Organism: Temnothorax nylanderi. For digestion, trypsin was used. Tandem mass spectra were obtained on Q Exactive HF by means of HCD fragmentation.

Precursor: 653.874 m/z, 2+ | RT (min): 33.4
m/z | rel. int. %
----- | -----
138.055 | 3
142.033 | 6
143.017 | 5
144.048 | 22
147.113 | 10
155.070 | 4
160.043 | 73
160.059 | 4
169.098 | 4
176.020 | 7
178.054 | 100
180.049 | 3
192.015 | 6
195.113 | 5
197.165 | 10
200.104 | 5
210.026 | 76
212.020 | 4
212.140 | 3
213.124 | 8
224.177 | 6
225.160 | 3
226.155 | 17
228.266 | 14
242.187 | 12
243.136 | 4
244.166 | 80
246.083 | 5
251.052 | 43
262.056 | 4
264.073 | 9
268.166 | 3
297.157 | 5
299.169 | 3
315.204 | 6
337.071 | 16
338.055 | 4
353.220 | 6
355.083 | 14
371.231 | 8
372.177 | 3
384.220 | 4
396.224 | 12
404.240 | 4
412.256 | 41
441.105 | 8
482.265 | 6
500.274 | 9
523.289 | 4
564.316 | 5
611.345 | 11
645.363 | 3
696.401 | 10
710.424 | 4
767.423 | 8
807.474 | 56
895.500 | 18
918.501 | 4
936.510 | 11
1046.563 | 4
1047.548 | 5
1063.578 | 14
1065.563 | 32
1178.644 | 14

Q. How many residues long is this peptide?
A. Its length is 12 residues.

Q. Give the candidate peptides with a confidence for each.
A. KLEEPVAQPAPK
How sure: firm, 99%
Other contenders: none

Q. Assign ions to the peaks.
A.
| m/z | ion |
|---|---|
| 147.113 | y1+ |
| 169.098 | internal PA |
| 200.104 | internal AQ |
| 224.177 | b2-H2O+ |
| 225.160 | b2-NH3+ |
| 226.155 | y2-H2O+ |
| 242.187 | b2+ |
| 243.136 | internal LE |
| 244.166 | y2+ |
| 268.166 | internal PVA |
| 297.157 | internal AQP |
| 315.204 | y3+ |
| 353.220 | b3-H2O+ |
| 371.231 | b3+ |
| 372.177 | internal LEE |
| 384.220 | b7++ |
| 396.224 | internal PVAQ |
| 404.240 | y8++ |
| 412.256 | y4+ |
| 482.265 | b4-H2O+ |
| 500.274 | b4+ |
| 523.289 | y5-NH3+ |
| 564.316 | internal PVAQPA |
| 611.345 | y6+ |
| 645.363 | precursor-NH3++ |
| 696.401 | b6+ |
| 710.424 | y7+ |
| 767.423 | b7+ |
| 807.474 | y8+ |
| 895.500 | b8+ |
| 918.501 | y9-H2O+ |
| 936.510 | y9+ |
| 1046.563 | b10-NH3+ |
| 1047.548 | y10-H2O+ |
| 1063.578 | b10+ |
| 1065.563 | y10+ |
| 1178.644 | y11+ |